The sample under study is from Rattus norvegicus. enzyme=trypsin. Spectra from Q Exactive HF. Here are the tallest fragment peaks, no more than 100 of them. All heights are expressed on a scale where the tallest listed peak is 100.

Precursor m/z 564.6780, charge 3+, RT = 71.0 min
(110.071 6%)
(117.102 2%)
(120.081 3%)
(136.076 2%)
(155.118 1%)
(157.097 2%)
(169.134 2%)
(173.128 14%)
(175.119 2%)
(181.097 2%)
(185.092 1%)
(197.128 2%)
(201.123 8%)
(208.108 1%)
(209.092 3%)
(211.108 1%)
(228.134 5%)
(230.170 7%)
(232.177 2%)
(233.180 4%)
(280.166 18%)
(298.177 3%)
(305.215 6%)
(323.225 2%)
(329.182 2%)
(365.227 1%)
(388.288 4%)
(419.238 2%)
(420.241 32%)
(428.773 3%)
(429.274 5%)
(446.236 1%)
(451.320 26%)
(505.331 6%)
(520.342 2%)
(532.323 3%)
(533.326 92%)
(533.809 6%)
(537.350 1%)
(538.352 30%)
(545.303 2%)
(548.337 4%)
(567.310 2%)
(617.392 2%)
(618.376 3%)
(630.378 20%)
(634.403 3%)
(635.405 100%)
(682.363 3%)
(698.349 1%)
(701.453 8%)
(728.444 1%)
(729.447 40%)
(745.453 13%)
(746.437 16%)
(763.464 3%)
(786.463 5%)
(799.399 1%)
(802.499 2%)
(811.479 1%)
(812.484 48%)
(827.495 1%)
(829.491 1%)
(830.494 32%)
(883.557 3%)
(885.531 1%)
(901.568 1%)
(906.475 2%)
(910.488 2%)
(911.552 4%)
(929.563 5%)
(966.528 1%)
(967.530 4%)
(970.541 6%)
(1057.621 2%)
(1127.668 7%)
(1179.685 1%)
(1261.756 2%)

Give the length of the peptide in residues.
Length: 10 residues.

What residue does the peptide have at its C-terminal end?
Lysine (K)

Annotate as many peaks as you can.
157.10 -> int(PS-CO) | 169.13 -> int(PV-CO) | 173.13 -> int(VT-CO) | 185.09 -> int(PS) | 197.13 -> int(PV) | 201.12 -> int(VT) | 228.13 -> int(VQ) | 280.17 -> int(PVT-H2O) | 298.18 -> int(PVT) | 305.22 -> tag ion | 329.18 -> int(TVQ) | 420.24 -> b1 | 451.32 -> y1 | 505.33 -> a2 | 520.34 -> y2-H2O | 533.33 -> b2 | 538.35 -> y2 | 617.39 -> y3-H2O | 618.38 -> y3-NH3 | 630.38 -> b3 | 635.41 -> y3 | 701.45 -> a4 | 729.45 -> b4 | 745.45 -> y4-H2O | 746.44 -> y4-NH3 | 763.46 -> y4 | 802.50 -> a5 | 812.48 -> b5-H2O | 830.49 -> b5 | 901.57 -> a6 | 911.55 -> b6-H2O | 929.56 -> b6 | 1057.62 -> b7

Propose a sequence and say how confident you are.
[+304.2071]-DIPVTVQPSK[+304.2071], probability 99%

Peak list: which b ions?
b1, b2, b3, b4, b5, b6 and b7.